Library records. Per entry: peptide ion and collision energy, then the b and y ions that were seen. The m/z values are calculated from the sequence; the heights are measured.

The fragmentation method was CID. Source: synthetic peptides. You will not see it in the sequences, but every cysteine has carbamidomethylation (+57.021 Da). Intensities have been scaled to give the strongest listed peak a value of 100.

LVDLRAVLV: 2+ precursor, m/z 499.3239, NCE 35
213.160 / 21 (b2)
231.170 / 47 (y2)
299.190 / 1 (b5^2)
328.187 / 6 (b3)
330.239 / 1 (y3)
334.708 / 1 (b6^2)
384.242 / 10 (b7^2)
393.248 / 1 (y7^2)
401.276 / 3 (y4)
440.784 / 100 (b8^2)
557.377 / 7 (y5)
597.372 / 7 (b5)
668.409 / 9 (b6)
670.461 / 7 (y6)
767.477 / 100 (b7)
785.488 / 74 (y7)
880.561 / 47 (b8)
884.556 / 2 (y8)

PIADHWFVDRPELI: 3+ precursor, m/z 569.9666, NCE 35
211.144 / 11 (b2)
245.186 / 5 (y2)
282.181 / 8 (b3)
314.195 / 3 (y5^2)
360.677 / 13 (b6^2)
371.708 / 1 (y6^2)
374.229 / 3 (y3)
397.208 / 12 (b4)
421.243 / 19 (y7^2)
434.211 / 17 (b7^2)
471.281 / 19 (y4)
534.267 / 59 (b5)
587.816 / 9 (y9^2)
619.309 / 9 (b10^2)
627.382 / 10 (y5)
656.346 / 9 (y10^2)
667.836 / 5 (b11^2)
713.859 / 2 (y11^2)
720.346 / 10 (b6)
732.357 / 46 (b12^2)
742.409 / 23 (y6)
749.378 / 77 (y12^2)
788.899 / 100 (b13^2)
805.920 / 22 (y13^2)
841.478 / 30 (y7)
867.415 / 2 (b7)
966.483 / 4 (b8)
988.546 / 19 (y8)
1081.510 / 1 (b9)
1174.625 / 2 (y9)
1237.611 / 1 (b10)

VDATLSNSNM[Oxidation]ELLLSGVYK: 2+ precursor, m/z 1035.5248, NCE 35
310.176 / 9 (y2)
387.187 / 3 (b4)
409.245 / 4 (y3)
466.266 / 30 (y4)
500.271 / 13 (b5)
511.300 / 1 (y9^2)
553.298 / 86 (y5)
584.818 / 1 (y10^2)
587.304 / 4 (b6)
641.839 / 1 (y11^2)
666.382 / 85 (y6)
685.355 / 1 (y12^2)
701.346 / 7 (b7)
742.377 / 2 (y13^2)
779.466 / 63 (y7)
785.893 / 9 (y14^2)
788.378 / 6 (b8)
892.550 / 32 (y8)
892.959 / 32 (y16^2)
902.421 / 4 (b9)
928.477 / 10 (y17^2)
985.991 / 4 (y18^2)
1021.593 / 18 (y9)
1049.457 / 2 (b10)
1168.628 / 18 (y10)
1178.499 / 7 (b11)
1282.671 / 35 (y11)
1291.583 / 15 (b12)
1369.703 / 65 (y12)
1404.667 / 23 (b13)
1483.746 / 63 (y13)
1517.752 / 24 (b14)
1570.778 / 100 (y14)
1604.784 / 10 (b15)
1661.805 / 2 (b16)
1683.862 / 13 (y15)
1760.874 / 12 (b17)
1923.937 / 3 (b18)

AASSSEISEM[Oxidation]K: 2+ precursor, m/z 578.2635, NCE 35
230.114 / 7 (b3)
294.148 / 13 (y2)
312.157 / 1 (y5^2)
317.146 / 3 (b4)
404.178 / 7 (b5)
420.194 / 3 (y7^2)
423.191 / 20 (y3)
463.710 / 2 (y8^2)
507.226 / 88 (y9^2)
510.223 / 100 (y4)
533.220 / 19 (b6)
542.745 / 10 (y10^2)
623.307 / 40 (y5)
646.304 / 46 (b7)
733.336 / 14 (b8)
752.349 / 30 (y6)
839.382 / 36 (y7)
862.379 / 7 (b9)
926.414 / 22 (y8)
1009.414 / 9 (b10)
1013.446 / 42 (y9)
1084.483 / 1 (y10)

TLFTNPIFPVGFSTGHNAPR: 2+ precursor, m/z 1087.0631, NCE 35
343.209 / 1 (y3)
362.207 / 1 (b3)
457.252 / 3 (y4)
463.255 / 1 (b4)
522.255 / 1 (y10^2)
571.789 / 1 (y11^2)
577.298 / 3 (b5)
594.311 / 4 (y5)
620.315 / 2 (y12^2)
651.332 / 5 (y6)
674.351 / 3 (b6)
693.849 / 5 (y13^2)
750.391 / 1 (y14^2)
752.380 / 9 (y7)
787.435 / 5 (b7)
798.918 / 16 (y15^2)
839.412 / 9 (y8)
855.939 / 4 (y16^2)
858.941 / 1 (b16^2)
906.463 / 9 (y17^2)
934.503 / 11 (b8)
951.481 / 1 (b18^2)
979.997 / 5 (y18^2)
986.480 / 6 (y9)
1031.556 / 2 (b9)
1036.539 / 2 (y19^2)
1043.502 / 24 (y10)
1130.625 / 3 (b10)
1142.570 / 3 (y11)
1187.646 / 1 (b11)
1239.623 / 100 (y12)
1334.714 / 2 (b12)
1386.691 / 30 (y13)
1421.746 / 1 (b13)
1499.775 / 5 (y14)
1522.794 / 1 (b14)
1579.816 / 2 (b15)
1596.828 / 25 (y15)
1710.871 / 3 (y16)
1716.874 / 2 (b16)
1811.919 / 1 (y17)
1830.917 / 2 (b17)
1901.954 / 2 (b18)
1958.987 / 1 (y18)
1999.007 / 1 (b19)

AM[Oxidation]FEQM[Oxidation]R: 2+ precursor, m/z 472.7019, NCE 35
175.119 / 8 (y1)
219.080 / 11 (b2)
290.131 / 1 (y4^2)
322.154 / 4 (y2)
363.666 / 2 (y5^2)
366.148 / 6 (b3)
437.183 / 8 (y6^2)
450.213 / 100 (y3)
495.191 / 3 (b4)
579.255 / 8 (y4)
623.249 / 2 (b5)
726.324 / 35 (y5)
770.285 / 5 (b6)

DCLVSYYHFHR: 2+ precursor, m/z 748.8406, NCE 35
276.065 / 13 (b2)
312.178 / 10 (y2)
380.188 / 1 (y5^2)
389.149 / 21 (b3)
459.246 / 19 (y3)
461.720 / 1 (y6^2)
488.217 / 8 (b4)
505.236 / 8 (y7^2)
519.721 / 1 (b8^2)
554.770 / 11 (y8^2)
575.249 / 3 (b5)
593.255 / 1 (b9^2)
596.305 / 29 (y4)
611.312 / 12 (y9^2)
661.785 / 2 (b10^2)
691.327 / 50 (y10^2)
738.313 / 2 (b6)
759.369 / 26 (y5)
901.376 / 3 (b7)
922.432 / 24 (y6)
1009.464 / 100 (y7)
1038.435 / 12 (b8)
1108.532 / 29 (y8)
1185.503 / 13 (b9)
1221.616 / 6 (y9)
1322.562 / 13 (b10)

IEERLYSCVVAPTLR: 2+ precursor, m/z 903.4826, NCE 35
288.203 / 1 (y2)
372.177 / 1 (b3)
378.242 / 1 (y7^2)
389.251 / 1 (y3)
446.232 / 1 (b7^2)
458.258 / 1 (y8^2)
486.303 / 4 (y4)
526.247 / 1 (b8^2)
528.278 / 2 (b4)
557.341 / 5 (y5)
575.782 / 1 (b9^2)
583.305 / 1 (y10^2)
625.316 / 1 (b10^2)
641.362 / 1 (b5)
656.409 / 3 (y6)
660.834 / 1 (b11^2)
709.361 / 2 (b12^2)
717.898 / 23 (y12^2)
755.477 / 2 (y7)
782.419 / 100 (y13^2)
804.425 / 1 (b6)
816.427 / 1 (b14^2)
846.941 / 2 (y14^2)
891.457 / 1 (b7)
915.508 / 2 (y8)
1002.540 / 5 (y9)
1051.488 / 1 (b8)
1150.556 / 2 (b9)
1165.603 / 6 (y10)
1249.625 / 5 (b10)
1278.688 / 7 (y11)
1320.662 / 9 (b11)
1417.714 / 1 (b12)
1434.789 / 1 (y12)
1518.762 / 1 (b13)
1563.831 / 1 (y13)
1631.846 / 3 (b14)

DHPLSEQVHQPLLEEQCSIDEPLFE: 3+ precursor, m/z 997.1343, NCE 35
295.129 / 3 (y2)
340.156 / 1 (b6^2)
350.146 / 1 (b3)
404.185 / 1 (b7^2)
408.213 / 2 (y3)
463.230 / 1 (b4)
505.266 / 15 (y4)
522.249 / 2 (b9^2)
550.262 / 1 (b5)
586.278 / 2 (b10^2)
634.308 / 2 (y5)
679.305 / 2 (b6)
691.347 / 6 (b12^2)
747.889 / 9 (b13^2)
749.335 / 5 (y6)
807.363 / 2 (b7)
812.410 / 8 (b14^2)
862.419 / 6 (y7)
906.432 / 4 (b8)
940.961 / 11 (b16^2)
949.451 / 4 (y8)
1020.976 / 4 (b17^2)
1042.486 / 1 (y17^2)
1043.490 / 3 (b9)
1109.482 / 3 (y9)
1121.034 / 19 (b19^2)
1171.549 / 3 (b10)
1178.547 / 19 (b20^2)
1220.570 / 1 (y20^2)
1237.541 / 2 (y10)
1243.069 / 100 (b21^2)
1264.087 / 2 (y21^2)
1268.602 / 1 (b11)
1291.595 / 4 (b22^2)
1320.629 / 1 (y22^2)
1348.137 / 62 (b23^2)
1366.583 / 2 (y11)
1381.686 / 1 (b12)
1421.671 / 8 (b24^2)
1437.684 / 1 (y24^2)
1494.770 / 7 (b13)
1495.626 / 7 (y12)
1608.710 / 1 (y13)
1721.794 / 1 (y14)
1752.855 / 1 (b15)
1818.847 / 1 (y15)

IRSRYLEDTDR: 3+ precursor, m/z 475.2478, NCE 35
175.119 / 16 (y1)
179.116 / 1 (b3^2)
196.100 / 1 (y3^2)
257.166 / 4 (b4^2)
270.192 / 2 (b2)
290.146 / 1 (y2)
318.135 / 1 (y5^2)
338.698 / 1 (b5^2)
357.224 / 1 (b3)
391.194 / 20 (y3)
395.240 / 2 (b6^2)
459.761 / 7 (b7^2)
506.221 / 9 (y4)
513.326 / 1 (b4)
517.275 / 39 (b8^2)
534.259 / 1 (y8^2)
567.799 / 4 (b9^2)
577.775 / 9 (y9^2)
625.312 / 100 (b10^2)
635.263 / 11 (y5)
655.826 / 1 (y10^2)
676.389 / 1 (b5)
748.347 / 2 (y6)
789.473 / 1 (b6)
911.411 / 2 (y7)
918.516 / 1 (b7)
1033.542 / 1 (b8)
1134.590 / 1 (b9)
1154.544 / 1 (y9)
1249.617 / 1 (b10)